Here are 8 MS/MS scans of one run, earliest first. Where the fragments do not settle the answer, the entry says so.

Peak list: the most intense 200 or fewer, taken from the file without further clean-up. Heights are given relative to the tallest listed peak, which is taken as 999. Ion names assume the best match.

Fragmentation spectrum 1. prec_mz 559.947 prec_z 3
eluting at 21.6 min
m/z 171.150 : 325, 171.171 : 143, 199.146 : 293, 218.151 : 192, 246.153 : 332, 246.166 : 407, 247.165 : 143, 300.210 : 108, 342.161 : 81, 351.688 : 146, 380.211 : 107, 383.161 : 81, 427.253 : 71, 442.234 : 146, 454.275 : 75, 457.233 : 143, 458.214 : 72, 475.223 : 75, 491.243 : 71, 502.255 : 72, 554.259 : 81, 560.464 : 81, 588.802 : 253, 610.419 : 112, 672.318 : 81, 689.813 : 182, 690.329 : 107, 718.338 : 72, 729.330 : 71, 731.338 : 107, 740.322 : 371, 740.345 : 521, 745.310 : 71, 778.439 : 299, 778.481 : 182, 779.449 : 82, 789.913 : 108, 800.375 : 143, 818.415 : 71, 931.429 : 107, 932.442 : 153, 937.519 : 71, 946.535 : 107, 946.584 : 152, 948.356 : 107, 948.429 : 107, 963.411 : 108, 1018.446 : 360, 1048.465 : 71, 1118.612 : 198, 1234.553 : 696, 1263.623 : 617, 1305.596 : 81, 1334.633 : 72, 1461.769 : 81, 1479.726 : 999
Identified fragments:
mz,ion
246.153,y2 +AR
351.688,y7++
588.802,y11++
1263.623,y12 +S
689.813,y13++ +D
1479.726,y14 +T
740.345,y14++
789.913,y15++ +V
199.146,b2 +VV
502.255,b5 +TDS
800.375,y8-NH3
963.411,y9-NH3
731.338,y14-H2O++
171.150,a2
554.259,p-NH3+++
475.223,int(PVYD)
Best hit: VVTDSPVYDGRGADAR (prob. 90%)
Mods: none
Monoisotopic mass: 1676.8118 Da
Order not fixed by the main ion series: P6-D9, G10-D14, A15-R16

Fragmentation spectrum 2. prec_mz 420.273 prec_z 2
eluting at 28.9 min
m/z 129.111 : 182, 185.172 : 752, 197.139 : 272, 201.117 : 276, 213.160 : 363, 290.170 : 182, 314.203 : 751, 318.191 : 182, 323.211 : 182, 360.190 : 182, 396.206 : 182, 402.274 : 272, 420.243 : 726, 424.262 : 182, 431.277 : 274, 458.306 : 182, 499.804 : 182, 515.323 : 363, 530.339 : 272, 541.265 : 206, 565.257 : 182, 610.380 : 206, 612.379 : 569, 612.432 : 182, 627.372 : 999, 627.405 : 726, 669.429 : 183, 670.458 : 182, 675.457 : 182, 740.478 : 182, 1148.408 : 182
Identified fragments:
mz,ion
318.191,y3 +NGK
431.277,y4 +L
530.339,y5 +V
627.372,y6 +P
314.203,y6++
740.478,y7 +L
213.160,b2 +VL
610.380,y6-NH3
185.172,a2
424.262,int(PVLN)
Best hit: VLPVLNGK (prob. 60%); alternatively VLPEILR (prob. 35%)
More than one peptide fits the precursor and some of the fragments.

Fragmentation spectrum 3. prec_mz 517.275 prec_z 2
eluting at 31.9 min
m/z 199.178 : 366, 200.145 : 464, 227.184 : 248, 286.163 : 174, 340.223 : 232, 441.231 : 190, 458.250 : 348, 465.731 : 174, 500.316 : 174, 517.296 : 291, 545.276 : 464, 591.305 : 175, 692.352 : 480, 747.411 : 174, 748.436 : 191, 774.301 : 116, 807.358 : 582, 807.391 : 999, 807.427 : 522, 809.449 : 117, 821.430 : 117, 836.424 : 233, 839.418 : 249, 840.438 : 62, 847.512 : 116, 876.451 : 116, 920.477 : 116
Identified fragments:
mz,ion
458.250,y4
545.276,y5 +S
692.352,y6 +F
807.358,y7 +D
920.477,y8 +I
227.184,b2 +LI
286.163,y2-H2O
441.231,y4-NH3
199.178,a2
Best hit: LIDFSPGER (prob. 90%)
Mods: none
Monoisotopic mass: 1032.5240 Da
Order not fixed by the main ion series: P6-R9

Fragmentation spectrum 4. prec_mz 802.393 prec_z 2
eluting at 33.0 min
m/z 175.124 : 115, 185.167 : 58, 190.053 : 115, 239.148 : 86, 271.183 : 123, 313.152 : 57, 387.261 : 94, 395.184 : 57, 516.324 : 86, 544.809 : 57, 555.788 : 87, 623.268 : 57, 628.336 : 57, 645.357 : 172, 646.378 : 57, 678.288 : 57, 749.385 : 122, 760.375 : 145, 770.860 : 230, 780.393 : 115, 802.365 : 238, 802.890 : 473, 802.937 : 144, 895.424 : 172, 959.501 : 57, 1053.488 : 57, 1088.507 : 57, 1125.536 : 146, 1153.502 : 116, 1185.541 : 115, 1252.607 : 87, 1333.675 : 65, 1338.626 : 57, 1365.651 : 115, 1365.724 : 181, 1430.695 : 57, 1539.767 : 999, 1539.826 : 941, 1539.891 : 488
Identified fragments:
mz,ion
175.124,y1 +R
387.261,y3 +VL
516.324,y4 +E
645.357,y5 +E
760.375,y6 +D
190.053,b1 +(+42.01)-M(+15.99)
1088.507,b10
271.183,y2-NH3
628.336,y5-NH3
1185.541,y11-NH3
780.393,b8-CH4SO
895.424,b9-CH4SO
1153.502,b11-CH4SO
1365.651,b13-CH4SO
Best hit: (+42.01)-M(+15.99)LVGGGRDDEEVLR (prob. 90%)
Mods: acetylation on the N-terminus and oxidation on M1
Monoisotopic mass: 1602.7672 Da
Order not fixed by the main ion series: L2-D8, V12-L13

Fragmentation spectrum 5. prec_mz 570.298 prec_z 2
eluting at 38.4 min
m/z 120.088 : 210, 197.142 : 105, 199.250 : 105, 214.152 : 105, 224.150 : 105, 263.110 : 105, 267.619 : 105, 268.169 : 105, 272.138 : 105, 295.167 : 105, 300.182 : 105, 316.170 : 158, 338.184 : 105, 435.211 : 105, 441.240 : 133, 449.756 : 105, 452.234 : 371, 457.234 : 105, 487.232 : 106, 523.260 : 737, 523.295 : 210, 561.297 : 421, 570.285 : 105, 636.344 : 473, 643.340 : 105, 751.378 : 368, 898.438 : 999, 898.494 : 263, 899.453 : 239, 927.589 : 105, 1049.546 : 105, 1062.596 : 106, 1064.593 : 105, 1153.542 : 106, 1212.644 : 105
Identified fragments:
mz,ion
523.260,y4
636.344,y5 +I
751.378,y6 +D
898.438,y7 +F
272.138,y2-NH3
214.152,a2
570.285,p++
899.453,y7 13C
Best hit: QLFDIAYNR (prob. 98%)
Mods: none
Monoisotopic mass: 1138.5771 Da
Order not fixed by the main ion series: Q1-L2, A6-R9

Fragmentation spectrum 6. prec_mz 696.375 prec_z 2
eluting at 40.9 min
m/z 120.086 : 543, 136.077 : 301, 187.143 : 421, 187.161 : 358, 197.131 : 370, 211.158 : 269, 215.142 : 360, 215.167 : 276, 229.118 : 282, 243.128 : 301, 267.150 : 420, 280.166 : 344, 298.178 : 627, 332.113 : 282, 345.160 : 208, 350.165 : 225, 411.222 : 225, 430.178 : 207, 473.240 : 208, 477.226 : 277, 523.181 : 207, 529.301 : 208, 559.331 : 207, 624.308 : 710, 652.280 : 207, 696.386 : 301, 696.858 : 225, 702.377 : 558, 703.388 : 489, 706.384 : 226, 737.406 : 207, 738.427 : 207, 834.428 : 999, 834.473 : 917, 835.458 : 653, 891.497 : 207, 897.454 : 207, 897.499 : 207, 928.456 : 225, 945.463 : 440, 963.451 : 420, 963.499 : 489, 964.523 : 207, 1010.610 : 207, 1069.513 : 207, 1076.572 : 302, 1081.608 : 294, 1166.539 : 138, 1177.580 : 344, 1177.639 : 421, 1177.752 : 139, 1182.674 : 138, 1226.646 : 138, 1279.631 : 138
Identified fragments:
mz,ion
477.226,y4
624.308,y5 +F
737.406,y6 +L
834.428,y7 +P
963.499,y8 +E
1076.572,y9 +I
1177.639,y10 +T
215.142,b2 +LT
945.463,y8-H2O
473.240,y8-H2O++
197.131,b2-H2O
298.178,b3-H2O
897.499,b8-H2O
187.143,a2
696.386,p++
Best hit: LTTIEPLFDTNK (prob. 95%)
Mods: none
Monoisotopic mass: 1390.7344 Da
Order not fixed by the main ion series: L1-T2, D9-K12

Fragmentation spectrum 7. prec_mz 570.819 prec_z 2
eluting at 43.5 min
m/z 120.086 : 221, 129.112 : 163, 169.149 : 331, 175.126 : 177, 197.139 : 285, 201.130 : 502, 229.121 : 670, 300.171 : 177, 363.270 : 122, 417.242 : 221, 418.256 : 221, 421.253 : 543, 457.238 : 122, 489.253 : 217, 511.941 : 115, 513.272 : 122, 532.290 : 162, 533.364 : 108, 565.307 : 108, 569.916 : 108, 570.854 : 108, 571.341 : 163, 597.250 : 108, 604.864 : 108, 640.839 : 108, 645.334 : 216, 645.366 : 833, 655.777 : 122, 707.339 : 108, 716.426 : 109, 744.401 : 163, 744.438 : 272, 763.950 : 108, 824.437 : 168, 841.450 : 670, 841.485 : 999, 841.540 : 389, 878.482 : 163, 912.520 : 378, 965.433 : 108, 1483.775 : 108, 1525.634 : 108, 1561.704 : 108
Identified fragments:
mz,ion
175.126,y1 +R
417.242,y3 +EL
532.290,y4 +D
645.366,y5 +I
744.438,y6 +V
841.485,y7 +P
421.253,y7++
912.520,y8 +A
229.121,b2 +DL
300.171,b3 +A
824.437,y7-NH3
201.130,a2
457.238,int(VIDE)
Best hit: DLAPVIDELR (prob. 99%)
Mods: none
Monoisotopic mass: 1139.6186 Da
Order not fixed by the main ion series: D1-L2, E8-L9

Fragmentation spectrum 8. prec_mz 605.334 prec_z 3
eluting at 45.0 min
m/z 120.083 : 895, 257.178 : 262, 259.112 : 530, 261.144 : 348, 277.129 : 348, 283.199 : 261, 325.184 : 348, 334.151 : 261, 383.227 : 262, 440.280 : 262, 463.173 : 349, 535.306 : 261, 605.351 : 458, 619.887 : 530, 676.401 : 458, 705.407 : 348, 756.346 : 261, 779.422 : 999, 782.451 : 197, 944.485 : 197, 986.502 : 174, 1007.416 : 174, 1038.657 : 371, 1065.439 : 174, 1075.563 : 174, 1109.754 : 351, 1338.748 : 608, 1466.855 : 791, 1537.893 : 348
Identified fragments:
mz,ion
1038.657,y10
619.887,y12++ +EA
676.401,y13++ +L
1466.855,y14 +D
1537.893,y15 +A
277.129,b2 +(+42.01)-SF
463.173,b4 +AD
259.112,b2-H2O
120.083,immonium F
Best hit: (+42.01)-SFADLEAGALRAPLGRK (prob. 80%)

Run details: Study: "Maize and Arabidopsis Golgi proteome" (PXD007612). Species in the dataset: Arabidopsis thaliana and Zea mays. The study compares the proteomes of ER and Golgi membranes isolated by flotation centrifugation from etiolated maize coleoptiles and young Arabidopsis leaves, focusing on cell wall synthesis enzymes. Maize Golgi membranes were further separated by free-flow electrophoresis into fractions to examine how the proteins are distributed across them. The sample was digested using trypsin. Mass spectrometer: TripleTOF 5600.